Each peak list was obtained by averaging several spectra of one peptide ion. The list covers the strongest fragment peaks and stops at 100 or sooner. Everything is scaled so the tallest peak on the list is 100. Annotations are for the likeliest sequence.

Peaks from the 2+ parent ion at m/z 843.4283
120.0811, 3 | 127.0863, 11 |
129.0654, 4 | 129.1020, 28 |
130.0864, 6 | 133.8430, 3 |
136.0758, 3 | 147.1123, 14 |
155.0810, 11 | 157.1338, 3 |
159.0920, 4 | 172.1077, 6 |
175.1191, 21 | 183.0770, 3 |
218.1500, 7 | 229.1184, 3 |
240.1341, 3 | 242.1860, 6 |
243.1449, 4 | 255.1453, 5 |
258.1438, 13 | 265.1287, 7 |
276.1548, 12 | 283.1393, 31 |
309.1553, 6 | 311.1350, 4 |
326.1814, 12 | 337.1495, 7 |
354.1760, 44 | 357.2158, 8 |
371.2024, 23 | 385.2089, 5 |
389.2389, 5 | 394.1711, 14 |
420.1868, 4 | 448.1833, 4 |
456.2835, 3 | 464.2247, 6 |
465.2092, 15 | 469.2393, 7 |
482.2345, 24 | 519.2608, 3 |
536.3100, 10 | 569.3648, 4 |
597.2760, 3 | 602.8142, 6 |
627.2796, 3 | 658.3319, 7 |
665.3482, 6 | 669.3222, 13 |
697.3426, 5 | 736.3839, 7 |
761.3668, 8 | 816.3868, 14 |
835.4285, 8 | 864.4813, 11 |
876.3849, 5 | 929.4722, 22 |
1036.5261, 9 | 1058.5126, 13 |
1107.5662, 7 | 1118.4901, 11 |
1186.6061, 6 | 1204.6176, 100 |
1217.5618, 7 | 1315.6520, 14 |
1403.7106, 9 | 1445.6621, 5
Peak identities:
y1: 147.1123
y2: 276.1548
y3: 389.2389
y4: 536.3100
y5: 665.3482
y6: 736.3839
y7: 864.4813
y9: 1036.5261
y10: 1107.5662
y11: 1204.6176
y11²⁺: 602.8142
y13: 1403.7106
b2: 155.0810
b3: 283.1393
b4: 354.1760
b5: 482.2345
y1-H2O: 129.1020
y1-NH3: 130.0864
y2-H2O: 258.1438
y11-H2O: 1186.6061
y12-NH3: 1315.6520
y12-NH3²⁺: 658.3319
b3-H2O: 265.1287
b4-NH3: 337.1495
b5-H2O: 464.2247
b5-NH3: 465.2092
b14-NH3²⁺: 697.3426
b15-H2O²⁺: 761.3668
a2: 127.0863
a3: 255.1453
a4: 326.1814
internal-AG: 129.0654
internal-PAGDK: 469.2393
imm F: 120.0811
Peptide matches: {"GPQAQPAGDKAEFIEK": "confident"}
PTMs: none
Chemical formula: C74H116N20O25
Explained intensity: 66%
Cleavages seen: 13 of 15
From protein: 6-phosphogluconate dehydrogenase, decarboxylating (gnd, P00350)
Position in protein: 305-320
Residues whose order the peaks leave open: G1-P2, G8-D9

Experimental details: Species of origin: Escherichia coli. Fragmented by HCD.